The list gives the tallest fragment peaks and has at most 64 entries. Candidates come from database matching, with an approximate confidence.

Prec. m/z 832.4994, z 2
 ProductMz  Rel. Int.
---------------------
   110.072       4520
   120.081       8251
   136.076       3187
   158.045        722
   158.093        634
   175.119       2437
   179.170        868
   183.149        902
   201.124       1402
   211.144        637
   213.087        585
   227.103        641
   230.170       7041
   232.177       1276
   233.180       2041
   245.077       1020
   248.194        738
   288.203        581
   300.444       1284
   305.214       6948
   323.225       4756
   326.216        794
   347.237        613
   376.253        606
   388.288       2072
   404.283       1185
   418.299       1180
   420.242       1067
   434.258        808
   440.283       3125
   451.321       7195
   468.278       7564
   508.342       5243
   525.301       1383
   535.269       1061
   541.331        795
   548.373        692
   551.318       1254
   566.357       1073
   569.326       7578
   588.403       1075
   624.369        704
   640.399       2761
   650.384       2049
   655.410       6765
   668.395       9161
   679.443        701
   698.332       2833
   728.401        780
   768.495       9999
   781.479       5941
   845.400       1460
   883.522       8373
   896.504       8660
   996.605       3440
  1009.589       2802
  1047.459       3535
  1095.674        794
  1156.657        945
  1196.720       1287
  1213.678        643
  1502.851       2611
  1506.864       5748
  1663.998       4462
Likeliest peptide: [TMTpro]-YTVIN[Deamidated]LFGK[TMTpro] [99%]
Calculated mass: 1662.9842 Da; Error: +0.0 ppm; Matched intensity: 66%; Bonds covered: 8 of 8
Peak labels:
- F immonium, 120.081
- Y immonium, 136.076
- int TV, 201.124
- intact tag, 305.214
- a1+, 440.283
- y1+, 451.321
- b1+, 468.278
- y2+, 508.342
- a2+, 541.331
- b2-H2O+, 551.318
- b2+, 569.326
- a3+, 640.399
- b3-H2O+, 650.384
- y3+, 655.410
- b3+, 668.395
- y4+, 768.495
- b4+, 781.479
- y5+, 883.522
- b5+, 896.504
- y6+, 996.605
- b6+, 1009.589
- y7+, 1095.674
- b7+, 1156.657
- y8+, 1196.720
- b8+, 1213.678
- parent+, 1663.998

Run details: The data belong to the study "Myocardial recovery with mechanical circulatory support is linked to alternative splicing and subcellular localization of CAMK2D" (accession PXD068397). The biological source of the sample is Homo sapiens. The peptides come from proteins digested with trypsin. The peptides were measured on Q Exactive HF-X. Fragment peaks have been charge-reduced to 1+ wherever their charge could be determined.